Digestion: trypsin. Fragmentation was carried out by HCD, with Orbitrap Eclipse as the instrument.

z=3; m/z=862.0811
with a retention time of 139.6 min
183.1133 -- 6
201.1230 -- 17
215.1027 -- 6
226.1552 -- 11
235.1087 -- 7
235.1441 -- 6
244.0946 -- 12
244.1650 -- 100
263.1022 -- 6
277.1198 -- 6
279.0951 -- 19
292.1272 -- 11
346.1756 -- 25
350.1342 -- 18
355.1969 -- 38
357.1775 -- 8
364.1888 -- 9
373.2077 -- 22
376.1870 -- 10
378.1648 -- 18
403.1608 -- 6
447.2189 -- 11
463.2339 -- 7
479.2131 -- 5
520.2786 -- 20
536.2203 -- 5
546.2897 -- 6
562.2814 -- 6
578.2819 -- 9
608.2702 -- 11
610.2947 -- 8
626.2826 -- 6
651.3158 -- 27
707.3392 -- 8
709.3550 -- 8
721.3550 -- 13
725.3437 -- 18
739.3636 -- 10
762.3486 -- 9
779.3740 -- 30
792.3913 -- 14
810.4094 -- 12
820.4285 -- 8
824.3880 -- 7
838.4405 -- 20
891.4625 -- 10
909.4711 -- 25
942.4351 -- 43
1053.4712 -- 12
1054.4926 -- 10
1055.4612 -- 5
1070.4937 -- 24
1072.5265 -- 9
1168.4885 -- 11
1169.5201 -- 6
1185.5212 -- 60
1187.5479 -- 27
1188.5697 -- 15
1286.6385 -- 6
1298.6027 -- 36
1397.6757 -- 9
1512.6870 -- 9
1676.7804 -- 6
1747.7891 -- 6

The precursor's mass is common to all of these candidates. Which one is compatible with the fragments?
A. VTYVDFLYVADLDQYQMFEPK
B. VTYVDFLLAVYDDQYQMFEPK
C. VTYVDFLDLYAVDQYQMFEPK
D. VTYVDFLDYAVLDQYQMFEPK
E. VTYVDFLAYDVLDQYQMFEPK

Result: E, VTYVDFLAYDVLDQYQMFEPK.

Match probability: 0.99
Fragment ions: 183.11 -> b(2)-H2O | 201.12 -> b(2) | 215.10 -> internal-VD | 226.16 -> y(2)-H2O | 235.11 -> internal-AY | 244.09 -> internal-DQ | 244.17 -> y(2) | 263.10 -> internal-DF | 277.12 -> internal-FE | 279.10 -> internal-YD | 292.13 -> internal-QY | 346.18 -> b(3)-H2O | 350.13 -> internal-AYD | 355.20 -> y(3)-H2O | 357.18 -> internal-LDQ | 364.19 -> b(3) | 373.21 -> y(3) | 376.19 -> internal-DFL | 378.16 -> internal-YVD | 479.21 -> internal-TYVD | 520.28 -> y(4) | 536.22 -> internal-QMFE | 578.28 -> b(5) | 651.32 -> y(5) | 707.34 -> b(6)-H2O | 725.34 -> b(6) | 762.35 -> y(6)-NH3 | 779.37 -> y(6) | 820.43 -> b(7)-H2O | 838.44 -> b(7) | 891.46 -> b(8)-H2O | 909.47 -> b(8) | 942.44 -> y(7) | 1053.47 -> y(8)-NH3 | 1070.49 -> y(8) | 1072.53 -> b(9) | 1168.49 -> y(9)-NH3 | 1185.52 -> y(9) | 1187.55 -> b(10) | 1286.64 -> b(11) | 1298.60 -> y(10) | 1397.68 -> y(11) | 1512.69 -> y(12)